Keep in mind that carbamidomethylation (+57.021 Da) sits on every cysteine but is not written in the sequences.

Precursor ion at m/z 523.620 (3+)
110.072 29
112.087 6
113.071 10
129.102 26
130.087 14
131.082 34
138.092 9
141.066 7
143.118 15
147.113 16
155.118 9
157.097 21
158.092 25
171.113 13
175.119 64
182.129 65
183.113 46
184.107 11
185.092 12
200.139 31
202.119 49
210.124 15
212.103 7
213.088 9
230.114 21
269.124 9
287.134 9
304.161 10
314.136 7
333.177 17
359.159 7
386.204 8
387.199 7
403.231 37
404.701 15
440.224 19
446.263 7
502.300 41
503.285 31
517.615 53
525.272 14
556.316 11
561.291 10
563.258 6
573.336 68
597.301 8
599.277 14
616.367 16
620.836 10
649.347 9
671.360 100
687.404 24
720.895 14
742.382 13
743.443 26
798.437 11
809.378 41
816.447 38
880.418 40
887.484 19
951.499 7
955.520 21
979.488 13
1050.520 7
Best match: QVTERPDAVAVVER - 99%
Elemental formula: C66H113N21O23 | Calculated monoisotopic mass: 1567.8318 Da | Backbone bonds with an ion: 11 of 13 | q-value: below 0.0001 | Precursor neutral mass: 1567.838 Da | Order not shown by the fragments: P6-D7, A8-V9
Fragment annotation: {"imm. R-NH3": 112.087, "int AV-CO": 143.118, "y1-NH3+": 158.092, "int AV": 171.113, "y1+": 175.119, "int PD-CO": 185.092, "a2+": 200.139, "y3++": 202.119, "b2-H2O+": 210.124, "int PD": 213.088, "y2-NH3+": 287.134, "y2+": 304.161, "y3-NH3+": 386.204, "int TER": 387.199, "y3+": 403.231, "b7-H2O++": 404.701, "b8-H2O++": 440.224, "y4+": 502.300, "parent-H2O+++": 517.615, "b10-H2O++": 525.272, "y10++": 556.316, "y5+": 573.336, "b5-NH3+": 597.301, "y11++": 620.836, "y12++": 671.360, "y13++": 720.895, "y7+": 743.443, "b7-NH3+": 809.378, "b8-NH3+": 880.418, "y9+": 955.520, "b9-NH3+": 979.488, "b10-NH3+": 1050.520}

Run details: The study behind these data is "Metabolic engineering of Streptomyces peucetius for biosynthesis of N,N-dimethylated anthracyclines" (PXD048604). Species: Streptomyces peucetius subsp. caesius. Proteins were digested with trypsin. Instrument: Q Exactive HF (fragmentation by HCD).